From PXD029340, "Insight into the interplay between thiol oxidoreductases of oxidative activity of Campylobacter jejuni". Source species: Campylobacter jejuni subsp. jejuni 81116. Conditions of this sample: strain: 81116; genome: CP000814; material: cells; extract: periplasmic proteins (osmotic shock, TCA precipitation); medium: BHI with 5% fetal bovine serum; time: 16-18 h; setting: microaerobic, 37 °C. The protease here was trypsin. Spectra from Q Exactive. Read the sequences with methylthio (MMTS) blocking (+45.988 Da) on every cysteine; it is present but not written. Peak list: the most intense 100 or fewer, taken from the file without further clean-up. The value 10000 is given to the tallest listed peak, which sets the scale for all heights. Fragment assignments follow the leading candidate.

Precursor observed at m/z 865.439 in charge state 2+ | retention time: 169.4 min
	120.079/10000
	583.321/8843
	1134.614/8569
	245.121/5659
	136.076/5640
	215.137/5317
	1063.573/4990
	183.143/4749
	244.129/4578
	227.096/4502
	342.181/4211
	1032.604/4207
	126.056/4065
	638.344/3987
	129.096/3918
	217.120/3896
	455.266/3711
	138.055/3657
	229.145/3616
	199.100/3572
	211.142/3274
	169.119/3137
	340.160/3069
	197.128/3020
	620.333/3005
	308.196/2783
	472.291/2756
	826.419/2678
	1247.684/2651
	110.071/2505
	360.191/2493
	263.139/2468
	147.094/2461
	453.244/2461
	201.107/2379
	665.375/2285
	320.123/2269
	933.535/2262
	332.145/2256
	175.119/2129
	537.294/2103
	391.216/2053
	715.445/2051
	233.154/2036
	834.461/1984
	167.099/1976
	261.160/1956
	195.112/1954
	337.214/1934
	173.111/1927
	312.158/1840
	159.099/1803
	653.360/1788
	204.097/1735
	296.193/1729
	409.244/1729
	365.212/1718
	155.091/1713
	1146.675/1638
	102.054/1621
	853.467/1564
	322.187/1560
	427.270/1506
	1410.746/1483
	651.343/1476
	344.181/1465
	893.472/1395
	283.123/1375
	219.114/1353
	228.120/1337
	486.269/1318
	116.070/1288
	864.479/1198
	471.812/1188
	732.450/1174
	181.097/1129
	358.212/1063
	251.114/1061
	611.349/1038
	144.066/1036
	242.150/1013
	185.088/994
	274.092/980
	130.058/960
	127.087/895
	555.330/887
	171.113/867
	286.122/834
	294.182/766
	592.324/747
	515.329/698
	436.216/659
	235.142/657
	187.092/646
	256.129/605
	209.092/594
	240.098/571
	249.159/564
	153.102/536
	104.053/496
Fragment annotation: 175.119 -> y1+ +R | 322.187 -> y2+ +F | 651.343 -> y5+ +SLE | 893.472 -> y7+ +IE | 1063.573 -> y9+ +GL | 1134.614 -> y10+ +A | 1247.684 -> y11+ +I | 1410.746 -> y12+ +Y | 320.123 -> b3+ +TAM[+15.9949] | 256.129 -> b3-CH4SO+ | 102.054 -> immonium E | 104.053 -> immonium M | 120.079 -> immonium F | 136.076 -> immonium Y
What it could be:
1. TAM[+15.9949]YIAGLIESLEFR (prob. 45%)
2. TAM[+15.9949]YLAGLIESLEFR (prob. 45%)
Mass alone cannot separate the I and L versions.
Precursor neutral mass: 1728.863 Da